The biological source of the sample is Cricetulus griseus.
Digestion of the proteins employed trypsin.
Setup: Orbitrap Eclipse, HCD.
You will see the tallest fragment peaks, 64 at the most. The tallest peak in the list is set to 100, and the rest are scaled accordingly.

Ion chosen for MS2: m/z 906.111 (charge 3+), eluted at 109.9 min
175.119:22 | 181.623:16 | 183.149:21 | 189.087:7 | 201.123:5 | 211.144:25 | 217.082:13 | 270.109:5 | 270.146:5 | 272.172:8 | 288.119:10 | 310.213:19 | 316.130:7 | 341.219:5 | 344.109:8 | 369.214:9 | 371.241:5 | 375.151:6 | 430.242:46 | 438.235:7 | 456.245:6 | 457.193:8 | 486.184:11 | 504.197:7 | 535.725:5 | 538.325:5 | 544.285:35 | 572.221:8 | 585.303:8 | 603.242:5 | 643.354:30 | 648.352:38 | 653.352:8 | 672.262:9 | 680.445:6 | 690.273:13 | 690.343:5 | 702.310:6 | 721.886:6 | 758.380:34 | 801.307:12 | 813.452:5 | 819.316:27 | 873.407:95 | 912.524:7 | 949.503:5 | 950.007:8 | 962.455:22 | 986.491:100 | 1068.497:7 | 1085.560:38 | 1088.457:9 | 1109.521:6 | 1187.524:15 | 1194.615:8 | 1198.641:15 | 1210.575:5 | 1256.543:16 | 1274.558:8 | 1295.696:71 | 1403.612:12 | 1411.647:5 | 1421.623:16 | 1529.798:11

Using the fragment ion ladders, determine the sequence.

The precursor appears at m/z 906.111 with charge 3+; its neutral mass is 2715.311 Da.

Starting from water plus a proton (19.018), the y series reads from the C-terminus:
y1 175.119: +156.101 = R
y? 430.242: +255.123 = residues left unassigned
y? 544.285: +114.043 = N
y? 643.354: +99.069 = V
y? 758.380: +115.026 = D
y? 873.407: +115.027 = D
y? 986.491: +113.084 = L/I
y? 1085.560: +99.069 = V
y? 1198.641: +113.081 = L/I
y? 1295.696: +97.055 = P
y? 1529.798: +234.102 = maybe A + Y, or F + S, or H + P; order not shown
Last y -> MH+ (whole peptide): 1186.52 = residues left unassigned

From a start of one proton (1.007), the b ions read from the N-terminal end:
b2 217.082: +216.075 = maybe D + T, or E + S; order not shown
b3 288.119: +71.037 = A
b4 375.151: +87.032 = S
b5 504.197: +129.046 = E
b6 690.273: +186.076 = W
b7 819.316: +129.043 = E
b? 1088.457: +269.141 = residues left unassigned
b? 1187.524: +99.067 = V
b? 1274.558: +87.034 = S
b? 1421.623: +147.065 = F

These singly charged ions give only part of the sequence: <216.075>ASEWE<269.141>VSFPLVLDDVN<255.123>R. L stands for leucine or isoleucine, which have the same mass.

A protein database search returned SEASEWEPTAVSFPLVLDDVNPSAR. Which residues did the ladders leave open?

The gap of 216.075 is SE, calculated 216.075.
The gap of 269.141 is PTA, calculated 269.138.
The gap of 255.123 is PSA, calculated 255.122.
Peptide mass: 2715.303 Da (calculated).

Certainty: confident
Assigned peaks:
- 175.119: y1
- 430.242: y4
- 544.285: y5
- 643.354: y6
- 758.380: y7
- 873.407: y8
- 986.491: y9
- 1085.560: y10
- 1198.641: y11
- 1295.696: y12
- 648.352: y12²⁺
- 721.886: y13²⁺
- 1529.798: y14
- 949.503: y18²⁺
- 217.082: b2
- 288.119: b3
- 375.151: b4
- 504.197: b5
- 690.273: b6
- 819.316: b7
- 1088.457: b10
- 1187.524: b11
- 1274.558: b12
- 1421.623: b13
- 270.109: b3-H2O
- 486.184: b5-H2O
- 672.262: b6-H2O
- 801.307: b7-H2O
- 1256.543: b12-H2O
- 1403.612: b13-H2O
- 189.087: a2
- 183.149: int(PL-CO)
- 211.144: int(PL)
- 270.146: int(PTA)
- 310.213: int(PLV)
- 316.130: int(EW)
- 369.214: int(PTAV)
- 456.245: int(PTAVS)
- 538.325: int(PLVLD)
- 653.352: int(PLVLDD)
- 950.007: y18²⁺ isotope